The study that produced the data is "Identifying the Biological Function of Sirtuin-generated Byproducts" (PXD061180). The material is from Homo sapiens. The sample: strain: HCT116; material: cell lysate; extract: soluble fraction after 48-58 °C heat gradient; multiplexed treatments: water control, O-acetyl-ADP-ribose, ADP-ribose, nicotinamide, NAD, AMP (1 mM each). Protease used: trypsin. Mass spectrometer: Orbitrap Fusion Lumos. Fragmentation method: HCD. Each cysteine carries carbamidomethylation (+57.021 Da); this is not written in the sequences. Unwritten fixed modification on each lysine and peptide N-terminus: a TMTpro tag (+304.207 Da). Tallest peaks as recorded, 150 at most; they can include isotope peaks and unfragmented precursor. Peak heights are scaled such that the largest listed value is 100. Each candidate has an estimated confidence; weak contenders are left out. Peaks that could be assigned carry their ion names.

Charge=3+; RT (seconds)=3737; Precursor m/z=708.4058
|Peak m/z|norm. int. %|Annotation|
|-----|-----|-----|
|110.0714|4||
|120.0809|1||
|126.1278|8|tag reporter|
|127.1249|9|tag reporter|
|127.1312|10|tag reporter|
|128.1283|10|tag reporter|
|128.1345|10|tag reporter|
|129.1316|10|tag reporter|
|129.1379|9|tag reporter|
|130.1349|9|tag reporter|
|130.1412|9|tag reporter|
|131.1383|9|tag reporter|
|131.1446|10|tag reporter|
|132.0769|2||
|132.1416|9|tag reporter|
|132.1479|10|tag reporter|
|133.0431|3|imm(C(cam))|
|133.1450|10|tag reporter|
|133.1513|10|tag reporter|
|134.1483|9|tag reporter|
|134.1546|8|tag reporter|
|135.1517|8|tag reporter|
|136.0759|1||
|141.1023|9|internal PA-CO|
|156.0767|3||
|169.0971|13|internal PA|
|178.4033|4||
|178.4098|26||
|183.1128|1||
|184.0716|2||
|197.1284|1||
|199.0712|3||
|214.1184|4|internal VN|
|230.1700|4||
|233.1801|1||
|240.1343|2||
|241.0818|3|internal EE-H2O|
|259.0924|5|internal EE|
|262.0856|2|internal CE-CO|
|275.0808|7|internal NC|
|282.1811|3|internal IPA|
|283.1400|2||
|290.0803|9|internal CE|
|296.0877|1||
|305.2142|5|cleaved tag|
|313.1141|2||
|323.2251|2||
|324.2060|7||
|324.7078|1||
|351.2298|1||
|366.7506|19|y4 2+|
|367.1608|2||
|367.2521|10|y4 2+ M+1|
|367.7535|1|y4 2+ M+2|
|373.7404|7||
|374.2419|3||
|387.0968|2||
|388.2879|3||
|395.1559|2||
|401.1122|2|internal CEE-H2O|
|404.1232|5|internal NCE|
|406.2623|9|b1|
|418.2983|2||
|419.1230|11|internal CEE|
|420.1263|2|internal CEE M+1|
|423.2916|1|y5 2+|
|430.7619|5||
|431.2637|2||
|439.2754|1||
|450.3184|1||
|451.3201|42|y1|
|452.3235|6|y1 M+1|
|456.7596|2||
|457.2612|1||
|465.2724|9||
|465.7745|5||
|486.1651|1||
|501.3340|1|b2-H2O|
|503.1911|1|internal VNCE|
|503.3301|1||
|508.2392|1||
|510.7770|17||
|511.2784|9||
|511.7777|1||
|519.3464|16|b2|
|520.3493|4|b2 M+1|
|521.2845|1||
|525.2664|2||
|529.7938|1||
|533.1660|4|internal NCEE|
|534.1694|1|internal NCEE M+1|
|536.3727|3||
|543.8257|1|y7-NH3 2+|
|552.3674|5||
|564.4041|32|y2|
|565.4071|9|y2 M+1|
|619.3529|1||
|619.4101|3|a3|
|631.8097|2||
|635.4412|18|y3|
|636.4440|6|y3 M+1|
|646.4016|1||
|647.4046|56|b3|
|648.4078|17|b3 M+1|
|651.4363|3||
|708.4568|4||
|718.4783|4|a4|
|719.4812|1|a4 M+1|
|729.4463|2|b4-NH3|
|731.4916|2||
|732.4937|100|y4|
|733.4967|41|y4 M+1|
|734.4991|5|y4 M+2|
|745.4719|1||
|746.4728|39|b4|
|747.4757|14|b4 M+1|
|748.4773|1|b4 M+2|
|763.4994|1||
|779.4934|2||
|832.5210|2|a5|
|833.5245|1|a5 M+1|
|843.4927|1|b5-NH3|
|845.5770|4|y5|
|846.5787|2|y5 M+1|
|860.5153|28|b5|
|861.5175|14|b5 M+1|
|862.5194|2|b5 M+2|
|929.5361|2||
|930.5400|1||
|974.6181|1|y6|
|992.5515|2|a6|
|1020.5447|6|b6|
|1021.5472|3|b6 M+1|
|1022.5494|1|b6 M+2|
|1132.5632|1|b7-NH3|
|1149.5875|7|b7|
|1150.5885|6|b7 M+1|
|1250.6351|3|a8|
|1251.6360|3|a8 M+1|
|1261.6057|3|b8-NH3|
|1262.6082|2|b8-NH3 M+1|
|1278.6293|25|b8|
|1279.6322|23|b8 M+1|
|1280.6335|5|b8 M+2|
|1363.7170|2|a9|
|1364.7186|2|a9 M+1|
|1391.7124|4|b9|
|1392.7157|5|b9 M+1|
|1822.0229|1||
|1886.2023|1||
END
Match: TLQVNCEEIPALK
Reliability: secure
Other candidates: none found
Share of listed intensity explained: 82%
Bond coverage: 12 of 12
From protein: Lysine-specific demethylase 3A (KDM3A, Q9Y4C1)
Location: 220-232
Species: Homo sapiens
Observed mass: 2122.196 Da